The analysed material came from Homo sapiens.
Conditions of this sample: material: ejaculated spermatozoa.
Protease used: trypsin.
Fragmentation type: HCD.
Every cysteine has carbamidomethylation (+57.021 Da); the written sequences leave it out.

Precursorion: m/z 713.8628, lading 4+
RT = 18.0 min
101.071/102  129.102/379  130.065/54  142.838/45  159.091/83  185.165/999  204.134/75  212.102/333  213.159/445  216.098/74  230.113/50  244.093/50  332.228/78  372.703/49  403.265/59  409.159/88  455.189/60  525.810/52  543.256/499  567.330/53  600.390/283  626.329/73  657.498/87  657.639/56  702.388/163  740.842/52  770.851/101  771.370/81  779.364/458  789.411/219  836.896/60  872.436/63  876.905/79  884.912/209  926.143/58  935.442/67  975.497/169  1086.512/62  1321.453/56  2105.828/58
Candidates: {"LVEGKSQIQTPNPNQDQWSGQNAKGK": 0.90}
Mods: none; Molecular formula: C121H194N38O42; Explained intensity: 69%; Bonds covered: 10 of 25; Source protein: Semenogelin-2 (SEMG2, Q02383); Residues: 501-526; Taxon: Homo sapiens; Order not shown by the fragments: L1-V2, E3-Q9, P11-N12, P13-Q17, G20-N22, G25-K26
Annotated peaks:
101.071 Q immonium
129.102 y1-H2O
159.091 W immonium
185.165 a2
204.134 y2
212.102 PN internal
213.159 b2
216.098 SQ internal
230.113 QT internal
244.093 QD internal
332.228 y3
403.265 y4
455.189 PNQD internal
702.388 y7
770.851 y14-NH3++
779.364 y14++
789.411 y8
884.912 y16++
935.442 y17++
975.497 y9